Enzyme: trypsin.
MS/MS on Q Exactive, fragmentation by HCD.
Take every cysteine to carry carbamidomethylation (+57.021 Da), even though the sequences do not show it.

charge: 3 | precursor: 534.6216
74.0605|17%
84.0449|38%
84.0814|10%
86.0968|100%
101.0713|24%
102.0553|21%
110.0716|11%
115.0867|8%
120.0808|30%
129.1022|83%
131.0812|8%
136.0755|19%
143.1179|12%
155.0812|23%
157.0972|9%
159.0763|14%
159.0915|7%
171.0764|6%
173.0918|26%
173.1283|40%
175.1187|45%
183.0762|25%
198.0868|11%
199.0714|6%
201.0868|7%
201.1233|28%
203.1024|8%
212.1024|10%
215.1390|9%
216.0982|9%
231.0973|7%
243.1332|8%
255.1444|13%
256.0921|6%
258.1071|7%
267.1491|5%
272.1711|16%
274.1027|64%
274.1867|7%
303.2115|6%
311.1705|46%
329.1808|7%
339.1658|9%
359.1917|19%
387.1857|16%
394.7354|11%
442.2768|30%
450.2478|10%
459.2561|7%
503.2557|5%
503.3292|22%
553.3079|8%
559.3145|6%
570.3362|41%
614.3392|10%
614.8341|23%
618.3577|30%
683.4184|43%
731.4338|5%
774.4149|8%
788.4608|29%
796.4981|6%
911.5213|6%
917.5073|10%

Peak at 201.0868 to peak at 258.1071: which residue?
The distance between the peaks is 57.0203, which fits the residue mass of glycine (G), 57.0215.

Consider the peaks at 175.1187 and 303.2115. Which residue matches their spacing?
Between the peaks lies a gap of 128.0928, matching lysine (K), for which the residue mass is 128.0950.

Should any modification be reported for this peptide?
No modifications to list.

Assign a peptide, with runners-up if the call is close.
EAGVQSLEGLDSLKR
ID confidence: 0.99
Other candidates: none

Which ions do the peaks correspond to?
* 84.0449 = imm(E-H2O)
* 84.0814 = imm(K-NH3)
* 86.0968 = imm(L/I)
* 101.0713 = imm(Q)
* 102.0553 = a1
* 173.0918 = a2
* 175.1187 = y1
* 183.0762 = b2-H2O
* 201.0868 = b2
* 258.1071 = b3
* 303.2115 = y2
* 311.1705 = int(QSL-H2O)
* 329.1808 = int(QSL)
* 339.1658 = b4-H2O
* 394.7354 = y7++
* 450.2478 = y8-H2O++
* 459.2561 = y8++
* 503.3292 = y4
* 559.3145 = y10++
* 614.3392 = y11-H2O++
* 614.8341 = y11-NH3++
* 618.3577 = y5
* 731.4338 = y6
* 788.4608 = y7
* 917.5073 = y8
Further peaks fit a co-eluting peptide: TGDIIQGLPR [z=2] - b2 159.0763, y2 272.1711, b3 274.1027, b4 387.1857, y4 442.2768, y5 570.3362, y6 683.4184, y7 796.4981